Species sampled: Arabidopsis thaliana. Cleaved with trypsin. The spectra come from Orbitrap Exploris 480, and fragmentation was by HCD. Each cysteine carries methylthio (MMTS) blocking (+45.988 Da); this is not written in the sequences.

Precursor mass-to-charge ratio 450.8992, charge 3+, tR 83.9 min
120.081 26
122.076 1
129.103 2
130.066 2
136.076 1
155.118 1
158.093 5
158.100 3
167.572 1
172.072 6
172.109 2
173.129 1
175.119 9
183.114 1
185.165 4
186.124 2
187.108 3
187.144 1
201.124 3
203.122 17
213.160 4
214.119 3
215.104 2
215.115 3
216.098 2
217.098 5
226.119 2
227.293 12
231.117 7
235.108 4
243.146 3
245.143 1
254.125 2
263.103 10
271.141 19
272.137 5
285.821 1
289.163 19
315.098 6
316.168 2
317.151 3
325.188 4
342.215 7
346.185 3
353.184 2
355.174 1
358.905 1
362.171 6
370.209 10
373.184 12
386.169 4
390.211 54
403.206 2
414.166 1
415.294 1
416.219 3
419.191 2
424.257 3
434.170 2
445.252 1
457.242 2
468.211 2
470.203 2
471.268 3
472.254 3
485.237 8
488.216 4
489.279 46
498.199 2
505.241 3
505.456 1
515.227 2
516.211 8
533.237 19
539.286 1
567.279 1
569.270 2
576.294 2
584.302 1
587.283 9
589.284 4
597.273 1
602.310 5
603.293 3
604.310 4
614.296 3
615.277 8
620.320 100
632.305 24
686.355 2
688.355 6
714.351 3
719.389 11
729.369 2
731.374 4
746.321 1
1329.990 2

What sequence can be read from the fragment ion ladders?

Charge 3+ and m/z 450.8992 put the neutral mass of the precursor at 1349.676 Da.

In the y series, reading runs from the C-terminus and begins at water plus a proton (19.018):
y1 175.119: +156.101 = R
y 289.163: +114.044 = a gap consistent with N, or G + G
y 390.211: +101.048 = T
y 489.279: +99.068 = V
y 620.320: +131.041 = M
y 719.389: +99.069 = V
Intact peptide (MH+) less the final y ion: 631.29 = an unread stretch

b series, N-terminal residue first, counted from a proton (1.007):
b2 263.103: +262.096 = a gap that could be C(+45.99) + L/I, or D + F, or M + M
b3 362.171: +99.068 = V
b4 419.191: +57.020 = G
b5 533.237: +114.046 = N
b6 632.305: +99.068 = V
b7 731.374: +99.069 = V

Reading, N- to C-terminus: [262.096 Da]VGNVVMVT[114.044 Da]R (unresolved stretches are given as masses).

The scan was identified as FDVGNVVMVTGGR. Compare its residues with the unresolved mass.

FD weighs 262.095, for the gap of 262.096.
GG weighs 114.043, for the gap of 114.044.
Whole peptide: calculated 1349.676 Da, measured 1349.676.

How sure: 0.99
Peaks accounted for: F immonium (120.08) | y1-NH3 (158.09) | internal GN (172.07) | internal VT-CO (173.13) | y1 (175.12) | internal VT-H2O (183.11) | internal NV-CO (186.12) | internal DV-CO (187.11) | internal VT (201.12) | internal VM-CO (203.12) | internal NV (214.12) | internal DV (215.10) | y2-NH3 (215.12) | internal TGG (216.10) | internal VM (231.12) | a2 (235.11) | y5^2+ (245.14) | b2 (263.10) | internal VGN (271.14) | y3-NH3 (272.14) | y3 (289.16) | b3 (362.17) | internal VGNV (370.21) | y4-NH3 (373.18) | internal DVGN (386.17) | y4 (390.21) | b4 (419.19) | y5-H2O (471.27) | y5-NH3 (472.25) | y5 (489.28) | a5 (505.24) | b5-H2O (515.23) | b5-NH3 (516.21) | b5 (533.24) | y12^2+ (602.31) | y6-NH3 (603.29) | a6 (604.31) | b6-H2O (614.30) | b6-NH3 (615.28) | y6 (620.32) | b6 (632.31) | b7-NH3 (714.35) | y7 (719.39) | b7 (731.37)